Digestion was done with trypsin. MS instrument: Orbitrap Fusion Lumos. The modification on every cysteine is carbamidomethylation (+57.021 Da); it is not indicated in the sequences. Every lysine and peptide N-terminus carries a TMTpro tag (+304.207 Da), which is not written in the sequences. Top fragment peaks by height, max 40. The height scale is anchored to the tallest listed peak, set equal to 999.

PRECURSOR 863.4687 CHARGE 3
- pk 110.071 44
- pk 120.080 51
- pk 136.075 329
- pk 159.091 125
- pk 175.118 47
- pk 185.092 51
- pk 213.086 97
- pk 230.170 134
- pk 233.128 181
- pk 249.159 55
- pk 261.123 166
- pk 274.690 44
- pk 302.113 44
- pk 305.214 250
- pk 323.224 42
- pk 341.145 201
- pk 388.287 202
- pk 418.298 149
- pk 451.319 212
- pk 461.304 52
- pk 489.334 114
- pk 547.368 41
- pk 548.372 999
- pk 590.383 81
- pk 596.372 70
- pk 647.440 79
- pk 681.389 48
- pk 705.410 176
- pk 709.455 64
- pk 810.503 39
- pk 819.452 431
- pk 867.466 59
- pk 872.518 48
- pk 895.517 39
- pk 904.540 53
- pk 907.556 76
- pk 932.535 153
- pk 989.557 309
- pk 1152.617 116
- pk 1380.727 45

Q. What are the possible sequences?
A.
  LATDNIGYIDWDPYVPK	99%

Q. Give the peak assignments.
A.
* 136.075 = imm. Y
* 159.091 = imm. W
* 185.092 = int DP-CO
* 213.086 = int DP
* 233.128 = int PY-CO
* 261.123 = int PY
* 274.690 = y2++
* 302.113 = int DW
* 305.214 = whole tag
* 418.298 = b1
* 451.319 = y1
* 489.334 = b2
* 548.372 = y2
* 590.383 = b3
* 647.440 = y3
* 705.410 = b4
* 810.503 = y4
* 819.452 = b5
* 904.540 = a6
* 907.556 = y5
* 932.535 = b6
* 989.557 = b7
* 1152.617 = b8
* 1380.727 = b10

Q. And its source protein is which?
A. Proteasome activator complex subunit 4 (Psme4, Q5SSW2), residues 262 to 278.